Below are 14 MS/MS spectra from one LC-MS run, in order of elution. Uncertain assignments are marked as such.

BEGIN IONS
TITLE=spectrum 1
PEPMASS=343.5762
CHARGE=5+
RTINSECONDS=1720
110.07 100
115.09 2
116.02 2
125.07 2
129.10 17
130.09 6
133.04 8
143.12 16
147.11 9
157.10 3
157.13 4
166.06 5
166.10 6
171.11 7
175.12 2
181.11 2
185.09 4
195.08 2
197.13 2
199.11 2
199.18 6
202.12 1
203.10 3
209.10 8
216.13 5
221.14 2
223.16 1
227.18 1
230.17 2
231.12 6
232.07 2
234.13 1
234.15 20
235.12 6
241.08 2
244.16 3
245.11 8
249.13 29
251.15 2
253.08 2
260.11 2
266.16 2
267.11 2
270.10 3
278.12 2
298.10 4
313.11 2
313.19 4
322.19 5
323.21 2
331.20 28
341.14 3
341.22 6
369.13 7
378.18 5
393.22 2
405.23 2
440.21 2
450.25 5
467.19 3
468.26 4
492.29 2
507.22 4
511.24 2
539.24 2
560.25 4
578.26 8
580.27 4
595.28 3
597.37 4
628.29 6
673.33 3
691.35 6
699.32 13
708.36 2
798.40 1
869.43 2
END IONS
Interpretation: KHEEAIHAVAC[Carbamidomethyl]HPSK [99%]
PTMs: carbamidomethylation on C11; Theoretical neutral mass: 1712.8417 Da; Mass error: +1.7 ppm; From protein: Striatin-4 (STRN4, Q9NRL3)
Identified fragments:
| m/z | ion |
|---|---|
| 110.07 | imm. H |
| 249.13 | b2-NH3 |
| 331.20 | y3 |
| 234.15 | y2 |
| 129.10 | y1-H2O |
| 143.12 | int. AV-CO |
| 699.32 | y6 |
| 147.11 | y1 |
| 209.10 | int. HA |
| 578.26 | b5-NH3 |
| 133.04 | imm. C(cam) |
| 171.11 | int. AV |
| 369.13 | int. AC[Carbamidomethyl]H |
| 691.35 | b6-NH3 |
| 130.09 | y1-NH3 |
| 166.10 | y3 2+ |
| 235.12 | int. HP |
| 628.29 | y5 |
| 216.13 | y2-H2O |
| 378.18 | b3-NH3 |
| 450.25 | y4-H2O |
| 322.19 | int. AIH |
| 298.10 | int. C[Carbamidomethyl]H |
| 185.09 | int. PS |
| 507.22 | b4-NH3 |
| 468.26 | y4 |
| 313.19 | y3-H2O |
| 270.10 | int. C[Carbamidomethyl]H-CO |
| 595.28 | b5 |
| 157.10 | y3-H2O 2+ |
| 467.19 | int. HEEA |
| 267.11 | int. HE |
| 232.07 | int. AC[Carbamidomethyl] |
| 393.22 | int. AIHA |
| 251.15 | int. IH |
| 266.16 | b2 |
| 869.43 | y8 |
| 181.11 | int. HA-CO |
| 708.36 | b6 |
| 125.07 | b2-NH3 2+ |
| 223.16 | int. IH-CO |
| 798.40 | y7 |

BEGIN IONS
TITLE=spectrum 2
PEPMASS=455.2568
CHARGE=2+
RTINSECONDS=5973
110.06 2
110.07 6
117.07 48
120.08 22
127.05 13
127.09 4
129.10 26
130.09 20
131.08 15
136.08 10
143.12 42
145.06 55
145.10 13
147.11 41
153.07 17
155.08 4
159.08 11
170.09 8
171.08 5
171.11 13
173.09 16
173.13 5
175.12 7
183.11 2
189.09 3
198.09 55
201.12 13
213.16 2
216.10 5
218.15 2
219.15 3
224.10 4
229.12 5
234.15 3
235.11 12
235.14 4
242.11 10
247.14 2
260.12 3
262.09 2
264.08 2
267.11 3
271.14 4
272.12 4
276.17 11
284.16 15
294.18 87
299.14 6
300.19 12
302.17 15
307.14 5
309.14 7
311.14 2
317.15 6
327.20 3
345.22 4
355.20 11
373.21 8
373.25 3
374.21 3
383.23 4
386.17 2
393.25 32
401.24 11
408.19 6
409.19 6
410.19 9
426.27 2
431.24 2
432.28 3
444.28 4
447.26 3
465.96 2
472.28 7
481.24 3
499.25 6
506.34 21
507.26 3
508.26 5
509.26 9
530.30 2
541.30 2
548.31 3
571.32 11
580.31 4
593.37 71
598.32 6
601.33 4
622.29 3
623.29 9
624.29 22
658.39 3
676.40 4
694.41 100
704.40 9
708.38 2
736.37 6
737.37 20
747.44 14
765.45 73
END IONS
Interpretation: GSATSLVFK [99%]
PTMs: none; Theoretical neutral mass: 908.4967 Da; Mass error: +2.5 ppm; From protein: Poly(ADP-ribose) glycohydrolase (PARG, Q86W56)
Identified fragments:
| m/z | ion |
|---|---|
| 694.41 | y6 |
| 294.18 | y2 |
| 765.45 | y7 |
| 593.37 | y5 |
| 145.06 | b2 |
| 198.09 | b3-H2O |
| 117.07 | a2 |
| 147.11 | y1 |
| 393.25 | y3 |
| 129.10 | y1-H2O |
| 120.08 | imm. F |
| 506.34 | y4 |
| 130.09 | y1-NH3 |
| 173.09 | int. AT |
| 284.16 | int. TSL-H2O |
| 302.17 | int. TSL |
| 131.08 | int. SA-CO |
| 747.44 | y7-H2O |
| 127.05 | b2-H2O |
| 145.10 | int. AT-CO |
| 201.12 | int. SL |
| 300.19 | int. SLV |
| 159.08 | int. SA |
| 401.24 | int. TSLV |
| 276.17 | y2-H2O |
| 242.11 | int. SAT-H2O |
| 373.21 | int. ATSL |
| 317.15 | b4 |
| 499.25 | b6-H2O |
| 299.14 | b4-H2O |
| 598.32 | b7-H2O |
| 171.08 | int. TS-H2O |
| 216.10 | b3 |
| 173.13 | int. SL-CO |
| 155.08 | int. AT-H2O |
| 676.40 | y6-H2O |
| 383.23 | y7 2+ |
| 260.12 | int. SAT |
| 219.15 | int. VF-CO |
| 189.09 | int. TS |
| 447.26 | int. SLVF |
| 213.16 | int. LV |
| 386.17 | b5-H2O |
| 183.11 | int. SL-H2O |
| 247.14 | int. VF |

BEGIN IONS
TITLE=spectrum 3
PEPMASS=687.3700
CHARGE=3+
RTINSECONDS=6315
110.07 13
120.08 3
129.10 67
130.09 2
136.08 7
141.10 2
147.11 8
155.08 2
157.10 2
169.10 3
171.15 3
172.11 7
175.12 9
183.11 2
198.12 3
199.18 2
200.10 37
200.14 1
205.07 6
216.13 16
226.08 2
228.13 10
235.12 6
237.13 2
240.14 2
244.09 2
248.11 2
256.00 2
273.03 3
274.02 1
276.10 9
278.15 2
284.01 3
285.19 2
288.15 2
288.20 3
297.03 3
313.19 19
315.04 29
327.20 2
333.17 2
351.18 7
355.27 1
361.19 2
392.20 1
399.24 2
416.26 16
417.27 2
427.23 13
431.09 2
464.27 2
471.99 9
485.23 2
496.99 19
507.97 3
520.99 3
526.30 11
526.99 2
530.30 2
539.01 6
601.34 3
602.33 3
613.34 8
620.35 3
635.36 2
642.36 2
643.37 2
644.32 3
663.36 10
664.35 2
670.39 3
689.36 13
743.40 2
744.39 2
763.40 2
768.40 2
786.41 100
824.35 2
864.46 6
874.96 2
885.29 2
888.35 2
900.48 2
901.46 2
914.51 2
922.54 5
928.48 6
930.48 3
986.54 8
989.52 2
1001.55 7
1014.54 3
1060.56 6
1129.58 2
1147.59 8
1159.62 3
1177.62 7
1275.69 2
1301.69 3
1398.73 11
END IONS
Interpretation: [Acetyl]-GVLNVHPAASASKPSADQIR [99%]
PTMs: acetylation on the N-terminus; Theoretical neutral mass: 2059.0811 Da; Mass error: +3.5 ppm; From protein: PHD finger protein 3 (PHF3, Q92576)
Identified fragments:
| m/z | ion |
|---|---|
| 786.41 | y7 |
| 313.19 | int. SKP |
| 416.26 | y3 |
| 110.07 | imm. H |
| 689.36 | y6 |
| 1398.73 | y14 |
| 175.12 | y1 |
| 351.18 | int. NVH |
| 1001.55 | y9 |
| 602.33 | y5 |
| 288.20 | y2 |
| 1159.62 | y11 |
| 1301.69 | y13 |
| 768.40 | y15 2+ |
| 1129.58 | b12-NH3 |
| 240.14 | int. PAA |
| 327.20 | int. VLN |
| 399.24 | y3-NH3 |
| 914.51 | y8 |
| 464.27 | int. LNVH |
| 874.96 | y17 2+ |

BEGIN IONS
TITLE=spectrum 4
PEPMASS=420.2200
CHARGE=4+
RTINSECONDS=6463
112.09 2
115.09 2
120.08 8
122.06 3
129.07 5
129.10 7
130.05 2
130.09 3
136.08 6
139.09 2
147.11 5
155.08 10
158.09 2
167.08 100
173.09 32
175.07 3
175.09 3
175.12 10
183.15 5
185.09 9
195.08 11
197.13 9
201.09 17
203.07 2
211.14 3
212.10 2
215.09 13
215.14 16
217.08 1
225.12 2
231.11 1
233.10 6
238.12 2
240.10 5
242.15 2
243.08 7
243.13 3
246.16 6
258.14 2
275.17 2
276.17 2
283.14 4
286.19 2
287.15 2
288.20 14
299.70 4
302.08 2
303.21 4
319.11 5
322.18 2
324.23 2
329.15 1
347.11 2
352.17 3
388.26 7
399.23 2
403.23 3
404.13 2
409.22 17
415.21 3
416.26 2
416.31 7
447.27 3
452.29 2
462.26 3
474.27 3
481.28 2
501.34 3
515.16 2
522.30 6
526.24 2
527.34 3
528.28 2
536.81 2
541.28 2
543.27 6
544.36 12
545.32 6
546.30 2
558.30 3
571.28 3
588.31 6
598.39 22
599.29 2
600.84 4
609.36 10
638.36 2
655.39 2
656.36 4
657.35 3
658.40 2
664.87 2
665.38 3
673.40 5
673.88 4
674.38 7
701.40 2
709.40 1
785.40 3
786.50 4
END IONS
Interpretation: EMAEQFRLEQIRK [90%]
PTMs: none; Theoretical neutral mass: 1676.8668 Da; Mass error: -9.5 ppm; From protein: FAS-associated factor 1 (FAF1, Q9UNN5)
Identified fragments:
| m/z | ion |
|---|---|
| 544.36 | y4 |
| 609.36 | y9 2+ |
| 120.08 | imm. F |
| 129.10 | y1-H2O |
| 243.08 | b2-H2O |
| 233.10 | a2 |
| 673.40 | y5 |
| 147.11 | y1 |
| 673.88 | y10 2+ |
| 600.84 | y9-NH3 2+ |
| 303.21 | y2 |
| 665.38 | y10-H2O 2+ 13C |
| 130.09 | y1-NH3 |
| 664.87 | y10-H2O 2+ |
| 655.39 | y5-H2O |
| 112.09 | imm. R-NH3 |
| 286.19 | y2-NH3 |
| 709.40 | y11 2+ |

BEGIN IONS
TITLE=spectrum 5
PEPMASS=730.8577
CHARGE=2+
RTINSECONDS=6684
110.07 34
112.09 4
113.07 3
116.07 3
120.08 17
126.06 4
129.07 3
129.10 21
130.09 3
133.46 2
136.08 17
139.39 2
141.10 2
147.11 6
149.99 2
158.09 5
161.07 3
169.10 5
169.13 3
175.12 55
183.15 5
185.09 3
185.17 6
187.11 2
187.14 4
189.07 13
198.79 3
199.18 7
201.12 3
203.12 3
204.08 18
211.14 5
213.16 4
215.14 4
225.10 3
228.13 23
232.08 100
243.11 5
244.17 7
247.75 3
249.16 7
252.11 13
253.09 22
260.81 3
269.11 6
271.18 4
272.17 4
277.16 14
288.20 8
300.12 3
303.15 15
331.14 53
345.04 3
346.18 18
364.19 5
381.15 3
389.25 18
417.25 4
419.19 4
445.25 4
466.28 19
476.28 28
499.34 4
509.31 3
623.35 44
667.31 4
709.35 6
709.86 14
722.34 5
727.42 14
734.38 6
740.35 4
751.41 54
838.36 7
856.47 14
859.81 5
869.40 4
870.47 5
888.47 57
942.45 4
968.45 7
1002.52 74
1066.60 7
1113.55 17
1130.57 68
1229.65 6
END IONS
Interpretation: [Carbamyl]-GMVQNHQFSTLR [99%]
PTMs: carbamylation on the N-terminus; Theoretical neutral mass: 1459.6990 Da; Mass error: +1.2 ppm; From protein: A-kinase anchor protein 17A (AKAP17A, Q02040)
Identified fragments:
| m/z | ion |
|---|---|
| 232.08 | b2 |
| 1002.52 | y8 |
| 1130.57 | y9 |
| 888.47 | y7 |
| 175.12 | y1 |
| 751.41 | y6 |
| 331.14 | b3 |
| 623.35 | y5 |
| 110.07 | imm. H |
| 476.28 | y4 |
| 228.13 | int. VQ |
| 389.25 | y3 |
| 204.08 | a2 |
| 1113.55 | y9-NH3 |
| 120.08 | imm. F |
| 303.15 | a3 |
| 252.11 | int. NH |
| 288.20 | y2 |
| 838.36 | b7 |
| 1229.65 | y10 |
| 734.38 | y6-NH3 |
| 158.09 | y1-NH3 |
| 243.11 | int. QN |
| 722.34 | parent-NH3 2+ |
| 187.14 | int. TL-CO |
| 271.18 | y2-NH3 |
| 112.09 | imm. R-NH3 |
| 215.14 | int. TL |

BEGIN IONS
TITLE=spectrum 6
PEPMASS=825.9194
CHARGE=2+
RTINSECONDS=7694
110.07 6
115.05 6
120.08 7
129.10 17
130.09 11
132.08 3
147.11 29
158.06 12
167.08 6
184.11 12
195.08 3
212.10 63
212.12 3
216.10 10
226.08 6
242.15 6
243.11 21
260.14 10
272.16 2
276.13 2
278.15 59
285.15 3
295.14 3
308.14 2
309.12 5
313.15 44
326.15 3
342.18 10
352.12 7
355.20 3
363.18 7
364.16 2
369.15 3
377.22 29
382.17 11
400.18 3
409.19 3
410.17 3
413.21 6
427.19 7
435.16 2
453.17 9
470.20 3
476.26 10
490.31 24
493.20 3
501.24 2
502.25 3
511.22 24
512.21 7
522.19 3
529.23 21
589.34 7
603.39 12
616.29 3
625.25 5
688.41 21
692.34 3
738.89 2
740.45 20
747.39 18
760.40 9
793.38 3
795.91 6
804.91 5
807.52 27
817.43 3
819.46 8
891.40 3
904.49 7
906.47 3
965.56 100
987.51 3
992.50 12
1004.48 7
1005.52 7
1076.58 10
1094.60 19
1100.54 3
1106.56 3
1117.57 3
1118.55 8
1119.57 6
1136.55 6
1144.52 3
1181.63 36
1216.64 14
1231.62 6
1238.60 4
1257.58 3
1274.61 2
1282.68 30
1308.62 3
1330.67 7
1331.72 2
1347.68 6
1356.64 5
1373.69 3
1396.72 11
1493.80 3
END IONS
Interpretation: [Carbamyl]-NPNTSEPQHLLVMK [99%]
PTMs: carbamylation on the N-terminus; Theoretical neutral mass: 1649.8195 Da; Mass error: +2.8 ppm; From protein: Sodium/potassium-transporting ATPase subunit alpha-1 (ATP1A1, P05023)
Identified fragments:
| m/z | ion |
|---|---|
| 965.56 | y8 |
| 212.10 | int. PN |
| 278.15 | y2 |
| 313.15 | int. PNT |
| 1181.63 | y10 |
| 1282.68 | y11 |
| 147.11 | y1 |
| 377.22 | y3 |
| 490.31 | y4 |
| 688.41 | int. PQHLLV |
| 529.23 | int. PNTSE |
| 740.45 | y6 |
| 1094.60 | y9 |
| 747.39 | y13 2+ |
| 129.10 | y1-H2O |
| 158.06 | b1 |
| 603.39 | y5 |
| 184.11 | int. PN-CO |
| 1396.72 | y12 |
| 130.09 | y1-NH3 |
| 260.14 | y2-H2O |
| 476.26 | int. PQHL |
| 216.10 | int. NT |
| 1076.58 | y9-H2O |
| 453.17 | b4-NH3 |
| 352.12 | b3-NH3 |
| 363.18 | int. PQH |
| 110.07 | imm. H |
| 295.14 | int. PNT-H2O |
| 470.20 | b4 |
| 400.18 | int. PNTS |
| 1373.69 | b12 |
| 369.15 | b3 |
| 1257.58 | b11-NH3 |
| 1274.61 | b11 |

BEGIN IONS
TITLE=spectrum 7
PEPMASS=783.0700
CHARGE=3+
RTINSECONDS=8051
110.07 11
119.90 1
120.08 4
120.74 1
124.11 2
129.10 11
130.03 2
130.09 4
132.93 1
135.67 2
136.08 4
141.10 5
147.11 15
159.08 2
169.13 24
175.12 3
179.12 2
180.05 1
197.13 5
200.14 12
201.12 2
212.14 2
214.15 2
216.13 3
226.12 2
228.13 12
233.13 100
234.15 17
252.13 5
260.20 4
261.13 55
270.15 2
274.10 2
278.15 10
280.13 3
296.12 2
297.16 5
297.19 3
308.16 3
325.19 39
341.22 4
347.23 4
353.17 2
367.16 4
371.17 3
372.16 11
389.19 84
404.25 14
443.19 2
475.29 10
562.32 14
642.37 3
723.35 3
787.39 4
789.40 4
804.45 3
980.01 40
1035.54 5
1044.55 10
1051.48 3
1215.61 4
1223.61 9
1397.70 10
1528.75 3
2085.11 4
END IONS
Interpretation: M[Oxidation]IQPSASGSLVGRENELSAGLSK [90%]
PTMs: oxidation on M1; Theoretical neutral mass: 2346.1849 Da; Mass error: +1.4 ppm; From protein: Geminin (GMNN, O75496)
Identified fragments:
| m/z | ion |
|---|---|
| 233.13 | a2 |
| 389.19 | b3 |
| 261.13 | b2 |
| 980.01 | y20 2+ |
| 325.19 | b3-CH4SO |
| 234.15 | y2 |
| 147.11 | y1 |
| 562.32 | y6 |
| 404.25 | y4 |
| 372.16 | b3-NH3 |
| 129.10 | y1-H2O |
| 475.29 | y5 |
| 197.13 | b2-CH4SO |
| 1035.54 | y21-NH3 2+ |
| 347.23 | y3 |
| 130.09 | y1-NH3 |
| 371.17 | b3-H2O |
| 216.13 | y2-H2O |
| 804.45 | y8 |
| 201.12 | int. SL |
| 226.12 | int. QP |
| 159.08 | int. SA |

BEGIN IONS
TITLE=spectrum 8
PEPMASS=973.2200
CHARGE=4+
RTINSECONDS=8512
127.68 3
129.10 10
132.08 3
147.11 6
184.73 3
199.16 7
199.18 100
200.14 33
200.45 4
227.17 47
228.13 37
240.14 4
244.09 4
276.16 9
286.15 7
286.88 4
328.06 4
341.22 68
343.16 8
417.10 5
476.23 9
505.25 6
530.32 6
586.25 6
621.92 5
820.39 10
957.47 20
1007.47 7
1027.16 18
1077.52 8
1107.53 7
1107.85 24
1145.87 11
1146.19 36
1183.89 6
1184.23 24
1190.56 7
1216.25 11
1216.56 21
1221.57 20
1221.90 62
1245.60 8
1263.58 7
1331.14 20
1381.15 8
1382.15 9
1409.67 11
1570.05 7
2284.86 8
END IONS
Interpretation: IINLDNESQTTSSSNNEKPGEQEKEEDIAVLAEEK picked at isotope +1 [85%]
PTMs: none; Theoretical neutral mass: 3887.8396 Da; From protein: WD repeat-containing protein 48 (WDR48, Q8TAF3)
Identified fragments:
| m/z | ion |
|---|---|
| 199.18 | a2 |
| 341.22 | b3 |
| 1221.90 | y33 3+ 13C |
| 227.17 | b2 |
| 228.13 | int. IN |
| 200.14 | int. IN-CO |
| 1221.57 | y33 3+ |
| 957.47 | y17 2+ |
| 1145.87 | y31 3+ |
| 129.10 | y1-H2O |
| 476.23 | y4 |
| 276.16 | y2 |
| 343.16 | int. NLD |
| 1077.52 | y19-NH3 2+ |
| 1245.60 | y11 |
| 1381.15 | y25 2+ |
| 1107.53 | y30 3+ |
| 286.15 | y5-H2O 2+ |
| 147.11 | y1 |
| 244.09 | int. NE |

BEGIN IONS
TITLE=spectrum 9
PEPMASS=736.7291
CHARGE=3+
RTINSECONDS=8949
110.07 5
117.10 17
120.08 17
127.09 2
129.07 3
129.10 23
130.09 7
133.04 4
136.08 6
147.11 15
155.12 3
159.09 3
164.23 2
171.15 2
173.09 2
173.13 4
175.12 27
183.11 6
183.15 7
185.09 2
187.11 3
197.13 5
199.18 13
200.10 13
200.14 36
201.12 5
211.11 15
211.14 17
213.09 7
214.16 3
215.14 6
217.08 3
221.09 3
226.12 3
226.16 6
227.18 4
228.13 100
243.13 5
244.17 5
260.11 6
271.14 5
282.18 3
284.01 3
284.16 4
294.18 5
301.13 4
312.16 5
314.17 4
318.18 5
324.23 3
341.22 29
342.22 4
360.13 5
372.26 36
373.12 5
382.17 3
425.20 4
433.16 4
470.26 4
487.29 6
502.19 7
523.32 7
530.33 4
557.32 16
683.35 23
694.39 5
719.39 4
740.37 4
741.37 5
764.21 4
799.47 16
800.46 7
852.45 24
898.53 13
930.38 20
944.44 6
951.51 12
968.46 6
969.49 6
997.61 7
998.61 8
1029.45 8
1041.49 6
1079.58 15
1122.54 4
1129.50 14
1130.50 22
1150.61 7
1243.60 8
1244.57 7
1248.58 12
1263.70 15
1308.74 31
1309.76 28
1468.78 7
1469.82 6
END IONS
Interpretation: VQIEAAQC[Carbamidomethyl]PDVVVAQIDPKK [99%]
PTMs: carbamidomethylation on C8; Theoretical neutral mass: 2207.1620 Da; Mass error: +1.6 ppm; From protein: Gem-associated protein 2 (GEMIN2, O14893)
Identified fragments:
| m/z | ion |
|---|---|
| 228.13 | b2 |
| 200.14 | a2 |
| 372.26 | y3 |
| 1308.74 | y12 |
| 341.22 | b3 |
| 129.10 | y1-H2O |
| 799.47 | y7 |
| 147.11 | y1 |
| 211.11 | b2-NH3 |
| 898.53 | y8 |
| 998.61 | y9 13C |
| 1468.78 | y13 |
| 997.61 | y9 |
| 130.09 | y1-NH3 |
| 487.29 | y4 |
| 373.12 | int. C[Carbamidomethyl]PD |
| 271.14 | int. AAQ |
| 312.16 | int. PDV |
| 360.13 | int. AQC[Carbamidomethyl] |
| 314.17 | int. IEA |
| 133.04 | imm. C(cam) |
| 470.26 | b4 |

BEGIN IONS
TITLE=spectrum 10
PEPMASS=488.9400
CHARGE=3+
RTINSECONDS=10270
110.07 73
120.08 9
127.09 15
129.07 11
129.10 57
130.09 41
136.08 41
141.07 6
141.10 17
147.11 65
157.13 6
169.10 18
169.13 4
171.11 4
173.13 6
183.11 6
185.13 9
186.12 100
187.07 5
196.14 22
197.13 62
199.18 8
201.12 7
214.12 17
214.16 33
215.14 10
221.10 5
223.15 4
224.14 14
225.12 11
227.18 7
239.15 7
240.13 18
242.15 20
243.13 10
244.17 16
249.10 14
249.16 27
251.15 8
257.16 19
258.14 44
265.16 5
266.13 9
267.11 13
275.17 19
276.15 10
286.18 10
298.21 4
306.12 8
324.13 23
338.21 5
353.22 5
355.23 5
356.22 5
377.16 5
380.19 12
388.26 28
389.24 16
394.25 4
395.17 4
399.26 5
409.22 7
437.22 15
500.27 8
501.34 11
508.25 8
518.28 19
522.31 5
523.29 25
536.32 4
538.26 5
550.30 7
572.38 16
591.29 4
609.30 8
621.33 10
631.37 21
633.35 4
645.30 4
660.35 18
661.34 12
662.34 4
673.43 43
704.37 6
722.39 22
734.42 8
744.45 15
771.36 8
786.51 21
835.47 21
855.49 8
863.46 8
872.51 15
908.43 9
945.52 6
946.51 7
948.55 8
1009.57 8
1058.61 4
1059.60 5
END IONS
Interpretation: NVLEHQLLELEK [99%]
PTMs: none; Theoretical neutral mass: 1463.7984 Da; Mass error: -0.2 ppm; From protein: Centrosome-associated protein CEP250 (CEP250, Q9BV73)
Identified fragments:
| m/z | ion |
|---|---|
| 186.12 | a2 |
| 110.07 | imm. H |
| 147.11 | y1 |
| 129.10 | y1-H2O |
| 258.14 | y2-H2O |
| 130.09 | y1-NH3 |
| 631.37 | y5 |
| 518.28 | y4 |
| 214.12 | b2 |
| 389.24 | y3 |
| 744.45 | y6 |
| 872.51 | y7 |
| 380.19 | int. LEH |
| 276.15 | y2 |
| 508.25 | int. LEHQ |
| 855.49 | y7-NH3 |
| 1009.57 | y8 |
| 500.27 | y4-H2O |
| 356.22 | int. LLE |
| 355.23 | int. QLL |
| 338.21 | int. LLE-H2O |
| 377.16 | int. EHQ-H2O |
| 395.17 | int. EHQ |

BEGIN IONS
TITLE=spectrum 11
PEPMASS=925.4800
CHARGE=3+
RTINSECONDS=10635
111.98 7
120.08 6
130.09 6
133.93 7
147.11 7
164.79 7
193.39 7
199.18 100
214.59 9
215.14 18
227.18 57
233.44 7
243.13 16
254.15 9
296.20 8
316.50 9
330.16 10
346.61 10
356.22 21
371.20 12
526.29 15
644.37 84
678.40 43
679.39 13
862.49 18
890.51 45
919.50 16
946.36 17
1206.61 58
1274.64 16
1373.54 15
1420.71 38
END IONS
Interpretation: LLEASLEEQGLAVDVGETGPSPPIHSK picked at isotope +1 [65%]; else LLEASLEEQ[Deamidated]GLAVDVGETGPSPPIHSK [25%]
From protein: BSD domain-containing protein 1 (BSDC1, Q9NW68)
Identified fragments (best match):
| m/z | ion |
|---|---|
| 199.18 | a2 |
| 1206.61 | y12 |
| 227.18 | b2 |
| 678.40 | y6 |
| 1420.71 | y14 |
| 356.22 | b3 |
| 215.14 | int. LE-CO |
| 862.49 | y8 |
| 243.13 | int. LE |
| 919.50 | y9 |
| 371.20 | y3 |
| 147.11 | y1 |
| 130.09 | y1-NH3 |

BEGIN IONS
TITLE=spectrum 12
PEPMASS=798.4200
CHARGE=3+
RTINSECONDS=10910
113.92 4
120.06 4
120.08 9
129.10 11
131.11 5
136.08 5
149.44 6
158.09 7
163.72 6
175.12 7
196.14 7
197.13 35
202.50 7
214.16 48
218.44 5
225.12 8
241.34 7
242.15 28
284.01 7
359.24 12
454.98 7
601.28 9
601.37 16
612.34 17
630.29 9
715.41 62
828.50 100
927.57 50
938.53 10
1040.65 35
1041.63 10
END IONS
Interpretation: QLEETQHDKDQLVLNIEALR picked at isotope +1 [75%]; else QLEETQ[Deamidated]HDKDQLVLNIEALR [10%]; else QLEETQHDKDQ[Deamidated]LVLNIEALR [5%]
From protein: Liprin-alpha-1 (PPFIA1, Q13136)
Identified fragments (best match):
| m/z | ion |
|---|---|
| 828.50 | y7 |
| 715.41 | y6 |
| 927.57 | y8 |
| 214.16 | a2 |
| 1040.65 | y9 |
| 242.15 | b2 |
| 601.37 | y5 |
| 359.24 | y3 |
| 601.28 | b5 |
| 225.12 | b2-NH3 |
| 158.09 | y1-NH3 |
| 175.12 | y1 |

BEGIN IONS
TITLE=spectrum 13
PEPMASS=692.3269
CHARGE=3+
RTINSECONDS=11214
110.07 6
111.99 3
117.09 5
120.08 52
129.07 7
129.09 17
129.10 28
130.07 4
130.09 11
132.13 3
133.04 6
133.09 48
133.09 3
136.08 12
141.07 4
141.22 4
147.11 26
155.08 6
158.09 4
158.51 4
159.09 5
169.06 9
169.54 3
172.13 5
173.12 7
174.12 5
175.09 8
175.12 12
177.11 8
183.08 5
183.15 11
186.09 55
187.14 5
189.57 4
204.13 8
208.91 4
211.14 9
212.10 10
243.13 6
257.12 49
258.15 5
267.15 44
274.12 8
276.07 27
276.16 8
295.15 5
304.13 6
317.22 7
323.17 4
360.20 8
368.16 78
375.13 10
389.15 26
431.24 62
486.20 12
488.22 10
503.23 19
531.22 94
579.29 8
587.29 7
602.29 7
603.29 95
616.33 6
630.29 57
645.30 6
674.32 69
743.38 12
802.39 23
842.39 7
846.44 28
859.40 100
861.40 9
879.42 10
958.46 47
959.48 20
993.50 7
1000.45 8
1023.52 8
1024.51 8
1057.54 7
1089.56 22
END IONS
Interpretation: [Gln->pyro-Glu]-QAGQYVLC[Carbamidomethyl]DVVGQAGDAGQR [99%]
PTMs: cyclisation to pyroglutamate on the N-terminus and carbamidomethylation on C8; Theoretical neutral mass: 2073.9538 Da; Mass error: +2.4 ppm; From protein: Ras-associating and dilute domain-containing protein (RADIL, Q96JH8)
Identified fragments:
| m/z | ion |
|---|---|
| 859.40 | y9 |
| 603.29 | y6 |
| 531.22 | b5 |
| 368.16 | b4 |
| 674.32 | y7 |
| 431.24 | y4 |
| 630.29 | b6 |
| 186.09 | int. GQ |
| 257.12 | int. AGQ |
| 958.46 | y10 |
| 276.07 | int. C[Carbamidomethyl]D |
| 389.15 | int. LC[Carbamidomethyl]D |
| 802.39 | y8 |
| 503.23 | a5 |
| 743.38 | b7 |
| 136.08 | imm. Y |
| 175.12 | y1 |
| 375.13 | int. C[Carbamidomethyl]DV |
| 488.22 | int. VLC[Carbamidomethyl]D |
| 212.10 | a3 |
| 360.20 | y3 |
| 274.12 | int. LC[Carbamidomethyl] |
| 842.39 | y9-NH3 |
| 602.29 | a6 |
| 1057.54 | y11 |
| 129.07 | int. AG |
| 133.04 | imm. C(cam) |
| 155.08 | a2 |
| 183.08 | b2 |
| 158.09 | y1-NH3 |

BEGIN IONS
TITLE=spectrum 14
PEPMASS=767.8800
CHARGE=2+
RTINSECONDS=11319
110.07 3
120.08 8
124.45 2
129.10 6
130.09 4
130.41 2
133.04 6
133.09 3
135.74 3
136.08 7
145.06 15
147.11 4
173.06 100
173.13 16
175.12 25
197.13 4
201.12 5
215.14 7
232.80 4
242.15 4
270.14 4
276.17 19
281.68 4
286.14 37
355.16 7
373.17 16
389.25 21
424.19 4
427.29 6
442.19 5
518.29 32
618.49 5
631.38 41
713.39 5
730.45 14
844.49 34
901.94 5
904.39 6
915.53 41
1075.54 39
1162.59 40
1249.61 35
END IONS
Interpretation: [Carbamyl]-ELSSC[Carbamidomethyl]ANVLELTR [99%]
PTMs: carbamylation on the N-terminus and carbamidomethylation on C5; Theoretical neutral mass: 1533.7457 Da; Mass error: -0.2 ppm; From protein: Pseudouridylate synthase TRUB1 (TRUB1, Q8WWH5)
Identified fragments:
| m/z | ion |
|---|---|
| 173.06 | b1 |
| 631.38 | y5 |
| 915.53 | y8 |
| 1162.59 | y10 |
| 286.14 | b2 |
| 1249.61 | y11 |
| 844.49 | y7 |
| 518.29 | y4 |
| 175.12 | y1 |
| 389.25 | y3 |
| 276.17 | y2 |
| 173.13 | int. LS-CO |
| 373.17 | b3 |
| 145.06 | a1 |
| 730.45 | y6 |
| 215.14 | int. LT |
| 355.16 | b3-H2O |
| 904.39 | b8 |
| 133.04 | imm. C(cam) |
| 201.12 | int. LS |
| 442.19 | b4-H2O |
| 197.13 | int. LT-H2O |

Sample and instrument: Source species: Homo sapiens. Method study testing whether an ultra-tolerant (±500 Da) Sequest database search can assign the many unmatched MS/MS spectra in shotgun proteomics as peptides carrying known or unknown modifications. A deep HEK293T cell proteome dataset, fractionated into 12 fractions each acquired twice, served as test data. Experimental condition: strain: HEK293T; material: cells; method: Q Exactive, data-dependent MS/MS. Cleaved with trypsin. Spectra were acquired by HCD fragmentation.